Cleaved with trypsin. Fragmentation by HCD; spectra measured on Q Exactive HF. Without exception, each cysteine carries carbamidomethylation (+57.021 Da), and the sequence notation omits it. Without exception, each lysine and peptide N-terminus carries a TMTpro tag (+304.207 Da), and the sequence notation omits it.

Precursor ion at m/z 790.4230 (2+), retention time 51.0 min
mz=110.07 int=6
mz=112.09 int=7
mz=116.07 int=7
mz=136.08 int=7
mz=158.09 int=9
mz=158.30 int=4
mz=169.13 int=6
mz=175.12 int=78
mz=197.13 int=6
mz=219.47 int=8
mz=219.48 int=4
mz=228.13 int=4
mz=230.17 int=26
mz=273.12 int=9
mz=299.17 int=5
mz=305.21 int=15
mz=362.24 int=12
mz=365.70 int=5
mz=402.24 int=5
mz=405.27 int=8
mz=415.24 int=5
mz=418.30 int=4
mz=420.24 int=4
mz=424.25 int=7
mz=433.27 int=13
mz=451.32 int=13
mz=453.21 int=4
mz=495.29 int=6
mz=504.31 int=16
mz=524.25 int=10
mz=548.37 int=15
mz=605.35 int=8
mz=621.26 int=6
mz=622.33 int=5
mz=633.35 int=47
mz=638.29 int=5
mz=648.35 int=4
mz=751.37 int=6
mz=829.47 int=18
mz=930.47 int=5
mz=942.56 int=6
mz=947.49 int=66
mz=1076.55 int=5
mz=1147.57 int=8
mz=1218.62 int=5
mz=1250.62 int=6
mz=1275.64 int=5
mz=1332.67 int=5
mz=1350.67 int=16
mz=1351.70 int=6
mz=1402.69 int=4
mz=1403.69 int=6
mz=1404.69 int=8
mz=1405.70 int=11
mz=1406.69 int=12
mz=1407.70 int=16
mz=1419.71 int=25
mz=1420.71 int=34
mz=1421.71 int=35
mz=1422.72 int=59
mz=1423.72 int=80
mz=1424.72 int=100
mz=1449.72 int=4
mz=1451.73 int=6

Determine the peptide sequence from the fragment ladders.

The precursor appears at m/z 790.4230 with charge 2+; its neutral mass is 1578.831 Da.

From a start of water plus a proton (19.018), the y ions read from the C-terminal end:
y1 175.12: +156.10 = R
y3 453.21: +278.09 = perhaps D + Y, or F + M, or M + M(+15.99) (order unknown)
y4 524.25: +71.04 = A
y5 638.29: +114.04 = N
y6 751.37: +113.08 = L/I
y8 947.49: +196.12 = perhaps P + V (order unknown)
y9 1076.55: +129.06 = E
y10 1147.57: +71.02 = A
y11 1218.62: +71.05 = A
From the last y ion to the intact peptide (MH+): 361.22 = G with the terminal +304.21

b series, N-terminal end first, starting from the mass of a proton (1.007):
b1 362.24: +361.23 = G with the terminal +304.21
b2 433.27: +71.03 = A
b3 504.31: +71.04 = A
b4 633.35: +129.04 = E
b6 829.47: +196.12 = perhaps P + V (order unknown)
b7 942.56: +113.09 = L/I

The steps fix GAAE<196.12>LNA<278.09>R, where a mass stands for residues that they leave open. Leu and Ile weigh the same, so both are written L.

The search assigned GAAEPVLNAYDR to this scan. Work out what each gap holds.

- PV: calculated 196.121, observed 196.12
- YD: calculated 278.090, observed 278.09
Peptide mass: 1578.833 Da (calculated).

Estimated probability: 99%
Matched peaks: 112.09 imm R-NH3, 136.08 imm Y, 158.09 y1-NH3, 175.12 y1, 273.12 y2-NH3, 299.17 int(LNA), 305.21 intact tag, 362.24 b1, 405.27 a2, 433.27 b2, 453.21 y3, 495.29 int(PVLNA), 504.31 b3, 524.25 y4, 621.26 y5-NH3, 633.35 b4, 638.29 y5, 751.37 y6, 829.47 b6, 930.47 y8-NH3, 942.56 b7, 947.49 y8, 1076.55 y9, 1147.57 y10, 1218.62 y11